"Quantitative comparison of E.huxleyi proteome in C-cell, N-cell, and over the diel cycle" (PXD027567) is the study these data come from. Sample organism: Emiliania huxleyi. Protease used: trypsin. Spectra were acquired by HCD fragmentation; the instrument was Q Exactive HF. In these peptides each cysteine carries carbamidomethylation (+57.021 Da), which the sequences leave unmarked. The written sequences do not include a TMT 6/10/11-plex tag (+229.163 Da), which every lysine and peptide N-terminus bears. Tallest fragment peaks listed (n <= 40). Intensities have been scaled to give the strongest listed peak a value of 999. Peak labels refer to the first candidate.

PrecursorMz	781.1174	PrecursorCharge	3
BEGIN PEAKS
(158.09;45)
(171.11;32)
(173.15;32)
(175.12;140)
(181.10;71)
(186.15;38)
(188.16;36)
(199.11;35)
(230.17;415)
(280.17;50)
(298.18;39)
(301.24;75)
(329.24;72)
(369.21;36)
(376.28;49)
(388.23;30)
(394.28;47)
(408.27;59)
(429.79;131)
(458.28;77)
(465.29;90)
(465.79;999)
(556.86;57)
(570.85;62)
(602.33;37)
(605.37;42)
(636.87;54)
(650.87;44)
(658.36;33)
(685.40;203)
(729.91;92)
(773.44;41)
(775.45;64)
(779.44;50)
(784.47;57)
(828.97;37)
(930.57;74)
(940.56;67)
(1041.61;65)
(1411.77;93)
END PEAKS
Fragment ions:
mz,ion
175.12,y1
388.23,y4
685.40,y7
784.47,y8
940.56,y10
1041.61,y11
1411.77,y14
329.24,b1
458.28,b2
408.27,b3²⁺
930.57,b4
465.79,b4²⁺
570.85,b6²⁺
650.87,b7²⁺
729.91,b9²⁺
779.44,b10²⁺
828.97,b11²⁺
158.09,y1-NH3
301.24,a1
171.11,internal VA
181.10,internal PT-H2O
199.11,internal PT
280.17,internal VPT-H2O
298.18,internal VPT
369.21,internal PTVA
602.33,internal EKD
230.17,cleaved tag
Peptide: VEKDPLCTGVVPTVAAAR (confidence 0.99)
PTMs: only the fixed ones
Monoisotopic mass: 2340.3241 Da
Error: +2.7 ppm
Share of listed intensity explained: 81%
Bonds covered: 12 of 17
Order not fixed by the main ion series: P5-L6, P12-V14